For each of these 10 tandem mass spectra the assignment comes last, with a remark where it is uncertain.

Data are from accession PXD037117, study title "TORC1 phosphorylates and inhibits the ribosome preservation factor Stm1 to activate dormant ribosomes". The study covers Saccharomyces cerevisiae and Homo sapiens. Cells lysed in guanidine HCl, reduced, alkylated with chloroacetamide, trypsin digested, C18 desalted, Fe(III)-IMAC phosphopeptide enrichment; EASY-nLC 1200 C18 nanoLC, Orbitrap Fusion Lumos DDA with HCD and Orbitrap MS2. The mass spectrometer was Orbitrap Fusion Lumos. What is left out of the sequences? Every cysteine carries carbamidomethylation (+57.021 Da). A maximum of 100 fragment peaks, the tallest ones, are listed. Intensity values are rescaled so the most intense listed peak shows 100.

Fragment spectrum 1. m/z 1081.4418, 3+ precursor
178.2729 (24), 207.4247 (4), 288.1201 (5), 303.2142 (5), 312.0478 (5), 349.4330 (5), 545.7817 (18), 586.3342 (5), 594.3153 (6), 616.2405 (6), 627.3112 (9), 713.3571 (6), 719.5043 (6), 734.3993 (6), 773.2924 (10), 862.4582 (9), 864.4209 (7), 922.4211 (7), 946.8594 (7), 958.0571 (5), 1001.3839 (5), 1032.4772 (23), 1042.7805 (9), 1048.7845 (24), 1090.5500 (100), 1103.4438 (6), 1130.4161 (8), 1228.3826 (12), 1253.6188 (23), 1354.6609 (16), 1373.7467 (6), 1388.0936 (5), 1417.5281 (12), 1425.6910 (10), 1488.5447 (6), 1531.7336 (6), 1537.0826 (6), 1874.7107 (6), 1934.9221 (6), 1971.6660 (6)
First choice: no reliable match

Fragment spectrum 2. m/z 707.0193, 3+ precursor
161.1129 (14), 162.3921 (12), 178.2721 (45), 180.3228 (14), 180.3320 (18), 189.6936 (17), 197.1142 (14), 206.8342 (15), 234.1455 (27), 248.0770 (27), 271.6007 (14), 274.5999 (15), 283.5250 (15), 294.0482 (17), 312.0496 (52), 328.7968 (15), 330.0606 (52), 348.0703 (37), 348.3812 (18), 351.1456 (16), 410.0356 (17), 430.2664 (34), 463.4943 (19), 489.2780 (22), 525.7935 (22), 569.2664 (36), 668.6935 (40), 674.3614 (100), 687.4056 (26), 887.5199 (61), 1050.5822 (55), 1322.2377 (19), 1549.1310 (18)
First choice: unidentified

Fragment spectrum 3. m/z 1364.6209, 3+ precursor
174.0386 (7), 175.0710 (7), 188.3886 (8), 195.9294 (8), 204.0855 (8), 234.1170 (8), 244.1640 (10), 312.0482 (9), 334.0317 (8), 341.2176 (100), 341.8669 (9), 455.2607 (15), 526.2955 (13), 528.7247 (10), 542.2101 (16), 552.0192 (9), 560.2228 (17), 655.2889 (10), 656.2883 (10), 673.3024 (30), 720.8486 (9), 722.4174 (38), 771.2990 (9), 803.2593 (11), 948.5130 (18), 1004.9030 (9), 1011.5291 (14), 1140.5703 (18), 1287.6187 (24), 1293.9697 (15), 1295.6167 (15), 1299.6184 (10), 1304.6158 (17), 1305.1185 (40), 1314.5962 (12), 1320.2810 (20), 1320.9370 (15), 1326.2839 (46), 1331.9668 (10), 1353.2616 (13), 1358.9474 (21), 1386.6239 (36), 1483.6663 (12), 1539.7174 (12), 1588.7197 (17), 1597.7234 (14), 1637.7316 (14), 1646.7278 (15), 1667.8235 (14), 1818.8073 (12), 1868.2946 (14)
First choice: no confident match

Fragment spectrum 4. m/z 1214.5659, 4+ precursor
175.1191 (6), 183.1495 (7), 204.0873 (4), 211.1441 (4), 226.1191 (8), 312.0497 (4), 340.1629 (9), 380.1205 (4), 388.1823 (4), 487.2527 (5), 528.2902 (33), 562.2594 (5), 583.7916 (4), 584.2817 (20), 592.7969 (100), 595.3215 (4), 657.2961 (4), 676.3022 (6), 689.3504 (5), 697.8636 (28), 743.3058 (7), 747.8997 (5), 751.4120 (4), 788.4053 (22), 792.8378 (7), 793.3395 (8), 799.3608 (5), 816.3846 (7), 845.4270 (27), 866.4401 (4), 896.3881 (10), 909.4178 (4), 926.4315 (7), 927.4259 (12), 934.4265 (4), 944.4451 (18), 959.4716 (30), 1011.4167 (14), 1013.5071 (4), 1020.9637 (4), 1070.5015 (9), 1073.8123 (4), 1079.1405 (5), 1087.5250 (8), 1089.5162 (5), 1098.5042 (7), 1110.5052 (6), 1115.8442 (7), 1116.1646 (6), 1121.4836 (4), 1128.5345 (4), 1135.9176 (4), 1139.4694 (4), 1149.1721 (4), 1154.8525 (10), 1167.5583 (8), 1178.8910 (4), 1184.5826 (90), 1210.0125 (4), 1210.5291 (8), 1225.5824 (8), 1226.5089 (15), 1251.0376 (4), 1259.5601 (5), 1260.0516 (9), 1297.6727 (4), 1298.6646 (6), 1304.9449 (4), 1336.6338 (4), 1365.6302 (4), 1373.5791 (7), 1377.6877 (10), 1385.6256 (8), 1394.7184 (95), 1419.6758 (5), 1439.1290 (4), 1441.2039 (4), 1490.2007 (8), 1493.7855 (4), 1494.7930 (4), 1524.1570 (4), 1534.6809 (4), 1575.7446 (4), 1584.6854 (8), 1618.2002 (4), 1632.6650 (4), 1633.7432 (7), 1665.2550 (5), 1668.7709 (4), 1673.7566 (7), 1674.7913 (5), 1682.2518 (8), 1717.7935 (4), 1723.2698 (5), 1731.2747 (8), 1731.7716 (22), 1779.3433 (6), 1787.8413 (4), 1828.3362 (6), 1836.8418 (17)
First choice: no reliable match

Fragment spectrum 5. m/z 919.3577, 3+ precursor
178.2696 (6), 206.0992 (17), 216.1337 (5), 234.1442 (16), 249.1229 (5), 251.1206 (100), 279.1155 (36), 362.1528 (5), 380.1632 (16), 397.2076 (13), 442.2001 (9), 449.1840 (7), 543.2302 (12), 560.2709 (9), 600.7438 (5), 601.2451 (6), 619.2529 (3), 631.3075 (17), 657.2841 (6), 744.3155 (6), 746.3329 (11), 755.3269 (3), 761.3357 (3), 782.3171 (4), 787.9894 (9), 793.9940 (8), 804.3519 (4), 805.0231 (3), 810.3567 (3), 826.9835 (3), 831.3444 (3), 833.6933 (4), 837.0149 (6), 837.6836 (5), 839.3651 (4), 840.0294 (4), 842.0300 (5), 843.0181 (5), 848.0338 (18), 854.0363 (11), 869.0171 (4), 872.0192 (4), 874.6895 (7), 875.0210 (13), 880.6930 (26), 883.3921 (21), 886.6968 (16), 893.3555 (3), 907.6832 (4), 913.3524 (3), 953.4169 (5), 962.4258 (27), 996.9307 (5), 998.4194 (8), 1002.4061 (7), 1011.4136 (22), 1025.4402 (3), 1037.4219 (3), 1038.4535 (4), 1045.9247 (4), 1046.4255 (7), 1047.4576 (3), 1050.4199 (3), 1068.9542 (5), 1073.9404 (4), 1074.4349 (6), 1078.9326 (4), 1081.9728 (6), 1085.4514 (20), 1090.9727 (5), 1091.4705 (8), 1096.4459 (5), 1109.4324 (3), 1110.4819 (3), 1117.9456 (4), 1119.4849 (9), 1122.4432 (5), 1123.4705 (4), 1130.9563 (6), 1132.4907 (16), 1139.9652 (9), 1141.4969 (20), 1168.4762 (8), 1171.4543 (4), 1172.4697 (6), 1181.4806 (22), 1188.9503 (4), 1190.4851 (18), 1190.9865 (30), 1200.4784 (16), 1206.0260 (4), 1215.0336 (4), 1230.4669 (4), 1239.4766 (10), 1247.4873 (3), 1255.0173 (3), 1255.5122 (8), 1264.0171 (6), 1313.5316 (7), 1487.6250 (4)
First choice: MFTSTS(ph)PRNS(ph)SSLDSDHDAYYSK
ID confidence: 0.85
Other candidates: MFTSTS(ph)PRNSSS(ph)LDSDHDAYYSK, probability 0.05; MFTSTS(ph)PRNSS(ph)SLDSDHDAYYSK, probability 0.05
Modified residues: phosphorylation on S6 and phosphorylation on S10
Calculated mass: 2755.0510 Da
Share of listed intensity explained: 57%
Peak assignments (first sequence):
- 234.1442: y2
- 397.2076: y3
- 560.2709: y4
- 631.3075: y5
- 746.3329: y6
- 883.3921: y7
- 442.2001: y7++
- 998.4194: y8
- 1085.4514: y9
- 543.2302: y9++
- 1200.4784: y10
- 600.7438: y10++
- 657.2841: y11++
- 1487.6250: y13
- 744.3155: y13++
- 1011.4136: y17++
- 1188.9503: y20++
- 1239.4766: y21++
- 279.1155: b2
- 380.1632: b3
- 216.1337: y2-H2O
- 962.4258: y17-H3PO4++
- 1002.4061: y17-H2O++
- 1045.9247: y18-H3PO4++
- 1096.4459: y19-H3PO4++
- 1139.9652: y20-H3PO4++
- 1190.4851: y21-H3PO4++
- 1230.4669: y21-H2O++
- 1264.0171: y22-H3PO4++
- 362.1528: b3-H2O
- 449.1840: b4-H2O
- 1171.4543: b10-H3PO4
- 251.1206: a2
- 886.6968: p-H3PO4+++
- 913.3524: p-H2O+++
- 249.1229: internal FT
- 601.2451: y10++ isotope
- 1046.4255: y18-H3PO4++ isotope
- 1190.9865: y21-H3PO4++ isotope

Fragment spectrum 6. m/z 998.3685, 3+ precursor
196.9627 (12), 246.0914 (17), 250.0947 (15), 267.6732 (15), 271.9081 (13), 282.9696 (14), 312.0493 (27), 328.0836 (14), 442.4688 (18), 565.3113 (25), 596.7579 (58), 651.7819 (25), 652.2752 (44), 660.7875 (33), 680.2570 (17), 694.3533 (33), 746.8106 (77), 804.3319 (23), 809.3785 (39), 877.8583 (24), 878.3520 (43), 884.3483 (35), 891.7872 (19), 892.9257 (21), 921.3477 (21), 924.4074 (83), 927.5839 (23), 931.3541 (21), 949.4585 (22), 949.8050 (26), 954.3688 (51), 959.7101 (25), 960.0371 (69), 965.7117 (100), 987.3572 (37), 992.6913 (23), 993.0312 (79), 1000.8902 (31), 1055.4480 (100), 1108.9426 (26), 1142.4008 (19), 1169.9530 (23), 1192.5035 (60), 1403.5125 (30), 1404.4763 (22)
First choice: NMNNS(ph)HSQMDFDGDQHMDDEFVSGR
ID confidence: 0.70
Other candidates: NMNNSHS(ph)QMDFDGDQHMDDEFVSGR, probability 0.30
Peak assignments (first sequence):
- 565.3113: y5
- 694.3533: y6
- 809.3785: y7
- 924.4074: y8
- 1055.4480: y9
- 1192.5035: y10
- 596.7579: y10++
- 660.7875: y11++
- 746.8106: y13++
- 804.3319: y14++
- 877.8583: y15++
- 1000.8902: y17++
- 246.0914: b2
- 651.7819: y11-H2O++
- 652.2752: y11-NH3++
- 680.2570: b6-H3PO4
- 1403.5125: b12-H3PO4
- 965.7117: p-H3PO4+++
- 992.6913: p-NH3+++
- 878.3520: y15++ isotope

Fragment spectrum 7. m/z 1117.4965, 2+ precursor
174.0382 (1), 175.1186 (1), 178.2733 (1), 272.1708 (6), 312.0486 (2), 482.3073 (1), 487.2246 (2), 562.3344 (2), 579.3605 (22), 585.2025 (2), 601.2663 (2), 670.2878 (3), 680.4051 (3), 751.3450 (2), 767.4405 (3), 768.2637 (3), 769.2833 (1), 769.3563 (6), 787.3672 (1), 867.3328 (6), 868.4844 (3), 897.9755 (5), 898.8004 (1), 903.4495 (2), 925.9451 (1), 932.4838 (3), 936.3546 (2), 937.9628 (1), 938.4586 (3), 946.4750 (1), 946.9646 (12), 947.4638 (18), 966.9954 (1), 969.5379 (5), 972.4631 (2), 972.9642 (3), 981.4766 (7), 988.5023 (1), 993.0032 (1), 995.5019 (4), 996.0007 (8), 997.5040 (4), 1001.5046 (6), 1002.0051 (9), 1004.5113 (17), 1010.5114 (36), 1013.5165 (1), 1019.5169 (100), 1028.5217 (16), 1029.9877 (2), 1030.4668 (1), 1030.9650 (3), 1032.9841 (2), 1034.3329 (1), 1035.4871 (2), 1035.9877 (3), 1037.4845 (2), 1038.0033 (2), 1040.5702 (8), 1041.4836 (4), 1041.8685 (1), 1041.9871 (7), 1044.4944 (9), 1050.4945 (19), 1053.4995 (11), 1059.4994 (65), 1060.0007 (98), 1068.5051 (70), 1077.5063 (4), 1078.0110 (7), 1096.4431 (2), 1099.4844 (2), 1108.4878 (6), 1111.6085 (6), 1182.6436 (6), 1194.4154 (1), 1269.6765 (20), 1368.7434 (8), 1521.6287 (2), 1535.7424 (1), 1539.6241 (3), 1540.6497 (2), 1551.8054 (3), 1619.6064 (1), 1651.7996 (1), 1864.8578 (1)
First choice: SSS(ph)SRNS(ph)VSAAATTSTPPLPR
ID confidence: 0.65
Other candidates: SSSS(ph)RNS(ph)VSAAATTSTPPLPR, probability 0.25; S(ph)SSSRNS(ph)VSAAATTSTPPLPR, probability 0.10
Peak assignments (first sequence):
- 175.1186: y1
- 272.1708: y2
- 482.3073: y4
- 579.3605: y5
- 680.4051: y6
- 767.4405: y7
- 868.4844: y8
- 969.5379: y9
- 1040.5702: y10
- 1111.6085: y11
- 1182.6436: y12
- 1269.6765: y13
- 1368.7434: y14
- 1535.7424: y15
- 903.4495: y17++
- 946.9646: y18++
- 585.2025: b5
- 1194.4154: b11
- 562.3344: y5-NH3
- 1551.8054: y16-H3PO4
- 897.9755: y18-H3PO4++
- 937.9628: y18-H2O++
- 487.2246: b5-H3PO4
- 601.2663: b6-H3PO4
- 768.2637: b7-H3PO4
- 867.3328: b8-H3PO4
- 1034.3329: b9-H2O
- 1096.4431: b11-H3PO4
- 769.2833: b15-NH3++
- 1068.5051: p-H3PO4++
- 1108.4878: p-H2O++
- 938.4586: y18-H2O++ isotope
- 947.4638: y18++ isotope

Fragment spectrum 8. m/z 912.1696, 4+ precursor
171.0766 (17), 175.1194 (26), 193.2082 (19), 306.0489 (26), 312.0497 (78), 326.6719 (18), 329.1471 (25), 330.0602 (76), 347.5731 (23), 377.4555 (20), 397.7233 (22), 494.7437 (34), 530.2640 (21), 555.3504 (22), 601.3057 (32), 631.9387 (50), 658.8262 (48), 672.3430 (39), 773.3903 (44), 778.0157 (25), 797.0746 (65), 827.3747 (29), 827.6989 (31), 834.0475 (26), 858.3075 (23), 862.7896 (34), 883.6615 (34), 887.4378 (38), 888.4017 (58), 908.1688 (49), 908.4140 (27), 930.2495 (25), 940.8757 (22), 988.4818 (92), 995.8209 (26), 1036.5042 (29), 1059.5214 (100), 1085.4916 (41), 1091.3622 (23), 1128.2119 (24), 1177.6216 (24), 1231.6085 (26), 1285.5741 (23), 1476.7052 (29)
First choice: unidentified

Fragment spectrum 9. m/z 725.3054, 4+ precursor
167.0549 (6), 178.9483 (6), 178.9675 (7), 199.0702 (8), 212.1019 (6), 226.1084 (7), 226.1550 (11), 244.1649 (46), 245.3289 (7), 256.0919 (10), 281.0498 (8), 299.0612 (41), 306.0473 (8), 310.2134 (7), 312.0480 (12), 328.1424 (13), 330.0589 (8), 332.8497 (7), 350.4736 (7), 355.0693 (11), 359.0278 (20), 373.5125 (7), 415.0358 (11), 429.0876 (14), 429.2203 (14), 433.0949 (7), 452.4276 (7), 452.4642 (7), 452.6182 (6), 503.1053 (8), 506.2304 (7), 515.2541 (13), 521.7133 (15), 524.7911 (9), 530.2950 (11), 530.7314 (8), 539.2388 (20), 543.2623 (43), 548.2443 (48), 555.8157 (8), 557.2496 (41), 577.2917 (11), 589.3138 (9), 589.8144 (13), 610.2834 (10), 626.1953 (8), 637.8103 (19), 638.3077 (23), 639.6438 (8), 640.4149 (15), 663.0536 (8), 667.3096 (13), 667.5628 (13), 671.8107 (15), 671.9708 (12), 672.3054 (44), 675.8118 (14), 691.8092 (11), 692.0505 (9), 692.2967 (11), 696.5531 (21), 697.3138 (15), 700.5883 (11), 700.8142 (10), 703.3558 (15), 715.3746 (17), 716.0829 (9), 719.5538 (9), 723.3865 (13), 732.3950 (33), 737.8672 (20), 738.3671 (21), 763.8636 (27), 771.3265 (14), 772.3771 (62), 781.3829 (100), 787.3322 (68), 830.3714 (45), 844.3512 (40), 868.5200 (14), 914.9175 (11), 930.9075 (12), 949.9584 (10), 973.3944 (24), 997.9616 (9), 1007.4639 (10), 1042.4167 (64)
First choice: RANSNEDGES(ph)VSS(ph)IQES(ph)PKISAQPK
ID confidence: 0.85
Other candidates: RANSNEDGES(ph)VS(ph)SIQES(ph)PKISAQPK, probability 0.05; RANSNEDGES(ph)VSSIQES(ph)PKIS(ph)AQPK, probability 0.05
Modified residues: phosphorylation on S10, phosphorylation on S13 and phosphorylation on S17
Calculated mass: 2897.1883 Da
Share of listed intensity explained: 44%
Peak assignments (first sequence):
- 244.1649: y2
- 530.2950: y5
- 868.5200: y8
- 703.3558: y12++
- 830.3714: y14++
- 429.2203: b4
- 543.2623: b5
- 672.3054: b6
- 787.3322: b7
- 844.3512: b8
- 973.3944: b9
- 226.1550: y2-H2O
- 637.8103: y11-H2O++
- 638.3077: y11-NH3++
- 737.8672: y13-H3PO4++
- 781.3829: y14-H3PO4++
- 328.1424: b6-NH3++
- 1042.4167: b10-H3PO4
- 521.7133: b10-H3PO4++
- 700.8142: p-H3PO4++++
- 506.2304: internal S(ph)PKI
- 738.3671: y13-H3PO4++ isotope

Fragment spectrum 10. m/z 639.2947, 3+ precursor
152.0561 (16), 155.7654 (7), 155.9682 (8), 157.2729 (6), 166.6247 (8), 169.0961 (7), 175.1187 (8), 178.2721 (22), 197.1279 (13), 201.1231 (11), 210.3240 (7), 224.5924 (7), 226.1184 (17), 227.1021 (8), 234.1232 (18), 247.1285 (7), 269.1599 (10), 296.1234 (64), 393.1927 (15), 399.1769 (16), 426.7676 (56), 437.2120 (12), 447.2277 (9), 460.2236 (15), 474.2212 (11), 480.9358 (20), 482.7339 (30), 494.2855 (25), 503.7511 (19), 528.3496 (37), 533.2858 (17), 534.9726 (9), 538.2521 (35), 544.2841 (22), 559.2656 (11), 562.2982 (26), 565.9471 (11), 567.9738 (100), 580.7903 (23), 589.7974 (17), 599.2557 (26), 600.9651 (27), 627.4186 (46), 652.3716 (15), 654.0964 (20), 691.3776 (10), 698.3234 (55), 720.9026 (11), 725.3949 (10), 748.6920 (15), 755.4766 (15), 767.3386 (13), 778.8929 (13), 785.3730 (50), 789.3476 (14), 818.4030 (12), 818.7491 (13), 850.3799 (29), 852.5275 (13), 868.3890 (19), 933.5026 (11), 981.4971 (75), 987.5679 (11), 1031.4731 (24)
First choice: NFHAEVST(ph)PQVLS(ph)AKK
ID confidence: 0.60
Other candidates: NFHAEVS(ph)TPQVLS(ph)AKK, probability 0.35
Peak assignments (first sequence):
- 725.3949: y6
- 399.1769: b3
- 599.2557: b5
- 698.3234: b6
- 528.3496: y5-H3PO4
- 627.4186: y6-H3PO4
- 755.4766: y7-H3PO4
- 852.5275: y8-H3PO4
- 426.7676: y8-H3PO4++
- 778.8929: y14-H3PO4++
- 767.3386: b7-H2O
- 868.3890: b8-H3PO4
- 234.1232: a2
- 437.2120: internal HAEV